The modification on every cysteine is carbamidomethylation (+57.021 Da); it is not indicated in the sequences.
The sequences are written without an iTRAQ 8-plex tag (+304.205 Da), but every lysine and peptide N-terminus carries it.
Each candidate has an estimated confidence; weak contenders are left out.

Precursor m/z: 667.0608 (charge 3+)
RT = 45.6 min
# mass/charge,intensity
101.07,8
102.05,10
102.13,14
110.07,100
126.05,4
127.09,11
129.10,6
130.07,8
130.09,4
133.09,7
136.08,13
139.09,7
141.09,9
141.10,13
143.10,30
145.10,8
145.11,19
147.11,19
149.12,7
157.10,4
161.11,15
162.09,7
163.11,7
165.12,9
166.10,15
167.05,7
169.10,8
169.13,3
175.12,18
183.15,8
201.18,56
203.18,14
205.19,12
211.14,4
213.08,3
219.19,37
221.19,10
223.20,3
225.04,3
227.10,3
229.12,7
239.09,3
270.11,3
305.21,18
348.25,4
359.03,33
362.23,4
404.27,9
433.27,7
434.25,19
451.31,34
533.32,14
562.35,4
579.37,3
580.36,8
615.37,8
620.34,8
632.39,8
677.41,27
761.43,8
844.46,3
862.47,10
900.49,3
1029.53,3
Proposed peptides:
1. EVVETPLLHPEK (prob. 99%)
Elemental formula: C77[13C]14H151N21[15N]2O26 | Theoretical neutral mass: 1998.1611 Da | Bonds covered: 8 of 11 | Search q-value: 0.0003 | Source protein: 26S proteasome regulatory subunit 7 (Rpt1, Q7KMQ0) | Protein positions: 189-200 | Species: Drosophila melanogaster | Neutral mass: 1998.161 Da
Interpreted peaks:
imm. E: 102.05
imm. H: 110.07
intact tag: 305.21
b1: 434.25
y1: 451.31
b2: 533.32
y2-H2O: 562.35
y2: 580.36
b3: 632.39
y3: 677.41
b4: 761.43
b5-H2O: 844.46
b5: 862.47

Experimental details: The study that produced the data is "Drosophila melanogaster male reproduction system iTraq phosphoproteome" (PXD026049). The sample is from Drosophila melanogaster. Male reproductive systems (testis, accessory gland, ejaculatory duct and bulb) dissected; proteins extracted, digested, iTRAQ-labelled, phosphopeptides enriched with TiO2; LC-MS/MS on Q Exactive HF. Sample conditions: material: male reproductive system (testis, accessory gland, ejaculatory duct, ejaculatory bulb); extract: TiO2 phosphopeptide enrichment; mixed conditions: Wolbachia wMel-infected and uninfected males, 3 replicates each. Enzyme: trypsin. Instrument: Q Exactive HF; fragmentation: HCD.